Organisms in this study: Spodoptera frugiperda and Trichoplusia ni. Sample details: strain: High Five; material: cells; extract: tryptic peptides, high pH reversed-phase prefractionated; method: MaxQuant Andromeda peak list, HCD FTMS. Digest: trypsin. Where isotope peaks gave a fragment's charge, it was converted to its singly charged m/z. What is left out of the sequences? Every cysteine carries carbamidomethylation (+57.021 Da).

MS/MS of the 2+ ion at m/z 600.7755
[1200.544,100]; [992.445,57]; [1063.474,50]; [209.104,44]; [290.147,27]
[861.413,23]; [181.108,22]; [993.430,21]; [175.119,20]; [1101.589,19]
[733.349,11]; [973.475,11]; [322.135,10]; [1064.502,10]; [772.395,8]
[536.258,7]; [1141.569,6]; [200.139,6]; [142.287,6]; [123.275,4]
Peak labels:
175.119 → y1 +R
290.147 → y2 +D
733.349 → y7
861.413 → y8 +Q
992.445 → y9 +M
1063.474 → y10 +A
209.104 → b2 +HA
322.135 → b3-H2O
181.108 → a2
1200.544 → precursor
Proposed sequence: HAMQGLGTDDR (confident)
Chemical formula: C47H77N17O18S
Calculated mass: 1199.5353 Da
Mass error: +0.9 ppm
Matched intensity: 79%
Protein: Annexin (LOC113501989, A0A7E5WG74)
Protein positions: 261-271
Species: Trichoplusia ni
Precursor neutral mass: 1199.536 Da
Residues the ladder does not order: G5-D9